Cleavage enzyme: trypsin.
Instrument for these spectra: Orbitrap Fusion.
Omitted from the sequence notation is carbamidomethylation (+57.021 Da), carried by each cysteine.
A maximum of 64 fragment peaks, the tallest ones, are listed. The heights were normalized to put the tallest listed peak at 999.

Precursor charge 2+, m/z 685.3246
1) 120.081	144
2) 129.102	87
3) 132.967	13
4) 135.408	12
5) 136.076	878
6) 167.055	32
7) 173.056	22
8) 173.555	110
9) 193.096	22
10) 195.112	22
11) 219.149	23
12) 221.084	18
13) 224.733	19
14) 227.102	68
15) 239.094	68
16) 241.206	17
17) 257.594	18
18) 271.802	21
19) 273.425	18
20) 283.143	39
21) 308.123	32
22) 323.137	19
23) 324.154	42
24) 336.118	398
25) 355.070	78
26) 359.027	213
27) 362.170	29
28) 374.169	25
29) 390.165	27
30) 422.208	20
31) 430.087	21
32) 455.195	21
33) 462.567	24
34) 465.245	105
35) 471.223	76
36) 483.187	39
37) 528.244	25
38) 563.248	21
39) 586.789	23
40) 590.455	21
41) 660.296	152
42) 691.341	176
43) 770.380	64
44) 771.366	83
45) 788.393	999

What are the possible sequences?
{"DGYFVPPEFGNK": 0.99}

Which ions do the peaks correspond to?
m/z 120.081: immonium F
m/z 129.102: y1-H2O
m/z 136.076: immonium Y
m/z 173.056: b2
m/z 195.112: int(PP)
m/z 227.102: int(PE)
m/z 308.123: a3
m/z 324.154: int(PPE)
m/z 336.118: b3
m/z 374.169: int(PEF)
m/z 455.195: a4
m/z 465.245: y4
m/z 471.223: int(PPEF)
m/z 483.187: b4
m/z 528.244: int(PPEFG)
m/z 691.341: y6
m/z 770.380: y7-H2O
m/z 771.366: y7-NH3
m/z 788.393: y7